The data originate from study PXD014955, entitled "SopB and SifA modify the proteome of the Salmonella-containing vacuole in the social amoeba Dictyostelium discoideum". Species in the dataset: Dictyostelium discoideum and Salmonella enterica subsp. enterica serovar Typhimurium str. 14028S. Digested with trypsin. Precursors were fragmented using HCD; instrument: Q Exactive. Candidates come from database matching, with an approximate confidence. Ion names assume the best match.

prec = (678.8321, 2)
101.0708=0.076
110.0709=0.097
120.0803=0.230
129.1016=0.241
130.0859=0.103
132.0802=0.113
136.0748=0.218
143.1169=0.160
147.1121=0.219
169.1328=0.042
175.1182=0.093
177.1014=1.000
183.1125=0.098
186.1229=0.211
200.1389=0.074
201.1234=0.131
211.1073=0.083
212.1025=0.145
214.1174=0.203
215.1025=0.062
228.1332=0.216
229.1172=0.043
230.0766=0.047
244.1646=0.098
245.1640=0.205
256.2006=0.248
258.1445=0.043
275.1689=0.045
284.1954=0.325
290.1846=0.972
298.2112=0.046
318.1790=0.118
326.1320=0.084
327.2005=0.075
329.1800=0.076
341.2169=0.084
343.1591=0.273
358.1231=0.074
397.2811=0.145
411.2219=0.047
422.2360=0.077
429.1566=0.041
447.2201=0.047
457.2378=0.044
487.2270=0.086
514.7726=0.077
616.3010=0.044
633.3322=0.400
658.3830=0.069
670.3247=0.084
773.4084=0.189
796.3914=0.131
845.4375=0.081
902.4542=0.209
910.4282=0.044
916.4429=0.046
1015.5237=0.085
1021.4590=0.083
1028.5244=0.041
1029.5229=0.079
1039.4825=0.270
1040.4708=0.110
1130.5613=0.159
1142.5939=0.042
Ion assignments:
ion	m/z
imm Q	101.0708
imm F	120.0803
y1-18	129.1016
y1-17	130.0859
imm Y	136.0748
y1	147.1121
a1	177.1014
PN internal	212.1025
y2-17	258.1445
y2	275.1689
a2	290.1846
b2	318.1790
y3	422.2360
b3	447.2201
PNFQ internal	487.2270
y5-17	616.3010
y5	633.3322
y6	796.3914
y7	910.4282
y8-18	1021.4590
y8	1039.4825
Assignment: [Carbamidomethyl]-FIENYPNFQK
Conf.: 70%
Could also be: another sequence or form [30%]